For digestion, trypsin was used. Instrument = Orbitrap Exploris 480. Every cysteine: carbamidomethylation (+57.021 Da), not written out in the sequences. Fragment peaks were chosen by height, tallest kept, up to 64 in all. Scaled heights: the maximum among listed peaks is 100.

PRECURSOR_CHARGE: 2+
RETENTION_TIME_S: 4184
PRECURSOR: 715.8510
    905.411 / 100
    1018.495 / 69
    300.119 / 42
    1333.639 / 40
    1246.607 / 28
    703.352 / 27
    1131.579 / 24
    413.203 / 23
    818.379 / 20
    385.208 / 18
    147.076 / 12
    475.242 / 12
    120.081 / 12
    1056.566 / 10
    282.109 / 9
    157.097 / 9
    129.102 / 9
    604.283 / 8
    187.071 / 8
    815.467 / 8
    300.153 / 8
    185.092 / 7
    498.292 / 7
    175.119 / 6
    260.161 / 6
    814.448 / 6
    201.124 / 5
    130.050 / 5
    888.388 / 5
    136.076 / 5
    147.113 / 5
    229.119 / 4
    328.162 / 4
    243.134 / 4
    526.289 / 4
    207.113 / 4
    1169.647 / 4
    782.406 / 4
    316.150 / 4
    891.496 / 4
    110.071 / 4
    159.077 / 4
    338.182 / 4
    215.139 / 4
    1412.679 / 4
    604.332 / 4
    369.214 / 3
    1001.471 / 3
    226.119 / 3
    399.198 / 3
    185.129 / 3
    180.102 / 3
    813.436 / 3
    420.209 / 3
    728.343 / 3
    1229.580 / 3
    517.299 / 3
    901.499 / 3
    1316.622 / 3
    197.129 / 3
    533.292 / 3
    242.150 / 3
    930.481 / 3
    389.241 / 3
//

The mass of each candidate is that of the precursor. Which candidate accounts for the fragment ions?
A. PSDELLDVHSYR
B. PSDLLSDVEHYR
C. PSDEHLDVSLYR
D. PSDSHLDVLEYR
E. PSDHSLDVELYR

B fits best.

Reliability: 0.99
Peak assignments: y7 905.411, y8 1018.495, b3 300.119, y11 1333.639, y10 1246.607, y5 703.352, y9 1131.579, b4 413.203, y6 818.379, a4 385.208, y3 475.242, b3-H2O 282.109, a2 157.097, y4 604.283, b2 185.092, a5 498.292, y1 175.119, LS internal 201.124, y7-NH3 888.388, Imm-Y 136.076, DL internal 229.119, b5 526.289, SDL internal 316.150, Imm-H 110.071, y2 338.182, y8-NH3 1001.471, b7 728.343, y10-NH3 1229.580, y11-NH3 1316.622